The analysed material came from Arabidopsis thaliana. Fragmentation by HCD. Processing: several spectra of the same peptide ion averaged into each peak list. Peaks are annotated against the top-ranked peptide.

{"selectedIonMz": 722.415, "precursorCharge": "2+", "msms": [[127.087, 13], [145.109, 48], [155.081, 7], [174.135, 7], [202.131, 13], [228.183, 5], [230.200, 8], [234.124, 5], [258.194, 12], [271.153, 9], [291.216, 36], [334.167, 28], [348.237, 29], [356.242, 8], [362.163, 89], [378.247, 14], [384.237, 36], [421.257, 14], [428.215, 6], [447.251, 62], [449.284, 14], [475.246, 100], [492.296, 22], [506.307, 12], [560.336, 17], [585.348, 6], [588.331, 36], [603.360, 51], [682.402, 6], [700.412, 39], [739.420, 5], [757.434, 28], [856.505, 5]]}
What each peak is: 291.22 -> y1+, 348.24 -> y2+, 449.28 -> y3+, 506.31 -> y4+, 603.36 -> y5+, 700.41 -> y6+, 757.43 -> y7+, 856.51 -> y8+, 202.13 -> b1+, 362.16 -> b2+, 475.25 -> b3+, 588.33 -> b4+, 585.35 -> y5-H2O+, 682.40 -> y6-H2O+, 739.42 -> y7-H2O+, 174.14 -> a1+, 334.17 -> a2+, 447.25 -> a3+, 560.34 -> a4+, 127.09 -> internal GP-CO, 155.08 -> internal GP, 145.11 -> tag ion
Candidates, best first:
1) [iTRAQ4plex]-GC[Carbamidomethyl]LLVGPPGTGK[iTRAQ4plex]: confident, 99%
Calculated monoisotopic mass: 1442.8159 Da
Bonds covered: 11 of 11